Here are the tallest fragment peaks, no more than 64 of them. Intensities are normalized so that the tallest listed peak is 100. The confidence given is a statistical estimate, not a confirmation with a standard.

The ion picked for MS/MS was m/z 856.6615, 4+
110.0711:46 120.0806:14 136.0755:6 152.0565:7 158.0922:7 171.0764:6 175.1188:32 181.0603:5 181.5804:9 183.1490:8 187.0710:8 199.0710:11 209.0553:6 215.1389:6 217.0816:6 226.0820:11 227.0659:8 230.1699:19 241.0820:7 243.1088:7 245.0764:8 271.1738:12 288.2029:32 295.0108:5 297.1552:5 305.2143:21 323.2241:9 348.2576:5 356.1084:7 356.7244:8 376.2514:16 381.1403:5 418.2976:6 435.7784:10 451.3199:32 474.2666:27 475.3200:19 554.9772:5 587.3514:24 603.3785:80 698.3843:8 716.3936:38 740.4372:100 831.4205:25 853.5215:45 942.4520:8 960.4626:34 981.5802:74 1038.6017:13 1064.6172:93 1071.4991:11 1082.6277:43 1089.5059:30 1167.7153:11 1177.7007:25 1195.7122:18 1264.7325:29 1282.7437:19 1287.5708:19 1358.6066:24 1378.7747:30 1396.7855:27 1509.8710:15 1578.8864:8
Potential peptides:
1. (tmtpro)-AVQHLQTISNLSENQAS(ph)EEEDELGELR (95%)
Formula: C133[13C]7H229N38[15N]2O57P; Calculated mass: 3422.6163 Da; Precursor mass error: +0.2 ppm; Intensity explained: 84%; From protein: Protein phosphatase 1 regulatory subunit 1B (Ppp1r1b, Q60829); Location: 81-107; Species: Mus musculus; Measured neutral mass: 3422.617 Da; Order taken from the database: S12-E18, G24-E25
Identified fragments:
740.44: b4
1064.62: b7-H2O
603.38: b3
981.58: b6
110.07: imm H
853.52: b5
1082.63: b7
716.39: y6
960.46: y8
288.20: y2
175.12: y1
1089.51: y9
1378.77: b10-H2O
1264.73: b9-H2O
474.27: y4
1396.79: b10
1177.70: b8-H2O
831.42: y7
587.35: y5
1358.61: y12-H3PO4
305.21: whole tag
475.32: b2
1282.74: b9
1287.57: y11-H3PO4
1195.71: b8
376.25: b1
1509.87: b11
271.17: y2-NH3
199.07: int SE-H2O
1167.72: a8
1071.50: y9-H2O
187.07: int GE
245.08: int ED
227.07: int ED-H2O
698.38: y6-H2O
942.45: y8-H2O
1578.89: b12-H2O
243.11: int NQ
158.09: y1-NH3
215.14: int TI
217.08: int SE
348.26: a1

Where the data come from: The origin of the sample is Mus musculus. Recorded for this sample: material: chondrocytes; extract: phosphopeptide enriched (Fe-NTA); fraction: 05. The digesting enzyme was trypsin. The mass spectrometer used for acquisition was Orbitrap Fusion Lumos.